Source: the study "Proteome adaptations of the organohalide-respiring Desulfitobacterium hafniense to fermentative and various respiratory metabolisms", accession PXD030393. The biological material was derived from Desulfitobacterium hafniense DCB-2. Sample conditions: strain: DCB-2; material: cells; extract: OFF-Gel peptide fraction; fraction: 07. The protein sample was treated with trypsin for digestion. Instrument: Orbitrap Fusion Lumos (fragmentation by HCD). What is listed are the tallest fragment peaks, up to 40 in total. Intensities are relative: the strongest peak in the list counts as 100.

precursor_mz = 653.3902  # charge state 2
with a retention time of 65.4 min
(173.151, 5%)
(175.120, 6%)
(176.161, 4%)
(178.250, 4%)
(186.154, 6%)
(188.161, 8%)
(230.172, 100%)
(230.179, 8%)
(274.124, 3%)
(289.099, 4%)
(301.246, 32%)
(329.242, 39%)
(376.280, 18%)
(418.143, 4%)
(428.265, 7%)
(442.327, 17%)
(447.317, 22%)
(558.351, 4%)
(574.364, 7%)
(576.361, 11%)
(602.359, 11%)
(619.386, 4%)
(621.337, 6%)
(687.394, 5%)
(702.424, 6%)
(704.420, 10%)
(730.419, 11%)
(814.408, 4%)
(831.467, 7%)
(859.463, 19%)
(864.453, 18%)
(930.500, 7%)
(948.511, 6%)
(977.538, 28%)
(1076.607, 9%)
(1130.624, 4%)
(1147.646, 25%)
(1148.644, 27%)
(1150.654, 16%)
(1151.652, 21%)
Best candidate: [TMT6plex]-VLC[Carbamidomethyl]QEAK[TMT6plex] - high, 99%
Modified residues: a TMT 6/10/11-plex tag on the N-terminus, carbamidomethylation on C3 and a TMT 6/10/11-plex tag on K7
Theoretical neutral mass: 1304.7528 Da
Mass error: +10.0 ppm
Explained intensity: 69%
Backbone bonds with an ion: 6 of 6
Taxon: Desulfitobacterium hafniense
Assigned peaks: cleaved tag at 230.172, internal LC[Carbamidomethyl] at 274.124, internal C[Carbamidomethyl]Q at 289.099, a1 at 301.246, b1 at 329.242, y1 at 376.280, internal C[Carbamidomethyl]QE at 418.143, b2 at 442.327, y2 at 447.317, y3-18 at 558.351, a3 at 574.364, y3 at 576.361, b3 at 602.359, y4-17 at 687.394, a4 at 702.424, y4 at 704.420, b4 at 730.419, a5 at 831.467, b5 at 859.463, y5 at 864.453, b6 at 930.500, y6 at 977.538